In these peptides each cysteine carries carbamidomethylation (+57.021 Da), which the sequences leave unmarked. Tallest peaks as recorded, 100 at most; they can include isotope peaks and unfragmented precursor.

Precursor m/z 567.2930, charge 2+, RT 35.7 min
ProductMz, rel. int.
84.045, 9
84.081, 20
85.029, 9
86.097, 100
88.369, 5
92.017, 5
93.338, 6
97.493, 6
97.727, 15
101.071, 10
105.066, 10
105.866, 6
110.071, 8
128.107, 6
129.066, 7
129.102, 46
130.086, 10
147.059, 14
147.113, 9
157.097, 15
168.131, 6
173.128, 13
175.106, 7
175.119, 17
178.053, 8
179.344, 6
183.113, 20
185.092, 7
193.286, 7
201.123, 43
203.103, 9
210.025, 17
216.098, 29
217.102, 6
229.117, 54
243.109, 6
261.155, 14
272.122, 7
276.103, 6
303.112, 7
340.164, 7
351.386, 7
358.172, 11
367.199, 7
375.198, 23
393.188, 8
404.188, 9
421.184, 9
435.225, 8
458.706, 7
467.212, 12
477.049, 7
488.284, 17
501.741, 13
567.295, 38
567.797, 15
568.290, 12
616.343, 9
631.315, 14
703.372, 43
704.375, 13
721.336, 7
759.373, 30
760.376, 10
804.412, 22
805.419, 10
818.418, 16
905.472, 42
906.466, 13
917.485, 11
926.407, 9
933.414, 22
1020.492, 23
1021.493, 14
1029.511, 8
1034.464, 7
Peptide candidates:
1) LDTTSQINNK (99%)
Formula: C46H80N14O19; Calculated mass: 1132.5724 Da; Bond coverage: 9 of 9; Species: Drosophila melanogaster
Peak annotations: 84.045 = Imm-Q-NH3, 84.081 = Imm-K-NH3, 86.097 = Imm-L/I, 101.071 = Imm-Q, 129.102 = y1-H2O, 130.086 = y1-NH3, 147.113 = y1, 175.106 = internal TT-CO, 185.092 = internal TT-H2O, 201.123 = a2, 203.103 = internal TT, 216.098 = internal SQ, 217.102 = internal SQ 13C, 229.117 = b2, 261.155 = y2, 358.172 = y3-NH3, 375.198 = y3, 488.284 = y4, 501.741 = y9-H2O(2+), 567.295 = precursor(2+), 567.797 = precursor(2+) 13C, 616.343 = y5, 703.372 = y6, 704.375 = y6 13C, 759.373 = b7, 760.376 = b7 13C, 804.412 = y7, 805.419 = y7 13C, 905.472 = y8, 1020.492 = y9, 1021.493 = y9 13C

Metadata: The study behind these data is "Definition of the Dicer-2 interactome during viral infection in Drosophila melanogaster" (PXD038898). Sampled organism(s): Drosophila melanogaster. Sample conditions: material: whole adult flies; extract: anti-GFP immunoprecipitate. Proteins were proteolysed with trypsin. Tandem mass spectra were obtained on Q Exactive.